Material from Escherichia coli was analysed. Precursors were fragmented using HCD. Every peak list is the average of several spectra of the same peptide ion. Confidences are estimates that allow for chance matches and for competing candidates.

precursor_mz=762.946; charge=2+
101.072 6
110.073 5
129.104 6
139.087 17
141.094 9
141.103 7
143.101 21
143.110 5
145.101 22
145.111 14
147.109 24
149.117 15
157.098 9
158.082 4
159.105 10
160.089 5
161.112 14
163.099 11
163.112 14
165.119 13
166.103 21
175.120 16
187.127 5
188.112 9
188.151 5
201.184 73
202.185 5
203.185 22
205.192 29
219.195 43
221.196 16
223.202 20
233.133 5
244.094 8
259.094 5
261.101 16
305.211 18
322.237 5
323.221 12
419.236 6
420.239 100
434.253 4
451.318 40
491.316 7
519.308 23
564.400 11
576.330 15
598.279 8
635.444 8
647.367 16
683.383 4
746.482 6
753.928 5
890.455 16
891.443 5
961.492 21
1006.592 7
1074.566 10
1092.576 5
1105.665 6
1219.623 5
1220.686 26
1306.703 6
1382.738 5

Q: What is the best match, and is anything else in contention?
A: (+304.21)-DVGADQALK(+304.21)
Estimated confidence: 99%

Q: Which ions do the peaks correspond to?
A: 101.072 [imm. Q]; 244.094 [int(GAD)]; 305.211 [whole tag]; 420.239 [b1]; 451.318 [y1]; 491.316 [a2]; 519.308 [b2]; 564.400 [y2]; 576.330 [b3]; 635.444 [y3]; 647.367 [b4]; 746.482 [y4-NH3]; 753.928 [parent-H2O 2+]; 890.455 [b6]; 961.492 [b7]; 1006.592 [y7]; 1074.566 [b8]; 1105.665 [y8]

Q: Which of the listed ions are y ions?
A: y1, y2, y3, y7 and y8.

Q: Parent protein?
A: Fatty acid oxidation complex subunit alpha (fadB, P21177), residues 172 to 180.

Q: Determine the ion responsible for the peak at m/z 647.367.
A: Peak at m/z 647.367, assigned b4: the first 4 residues (DVGA), charge 1+.

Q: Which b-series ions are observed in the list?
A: b1, b2, b3, b4, b6, b7 and b8.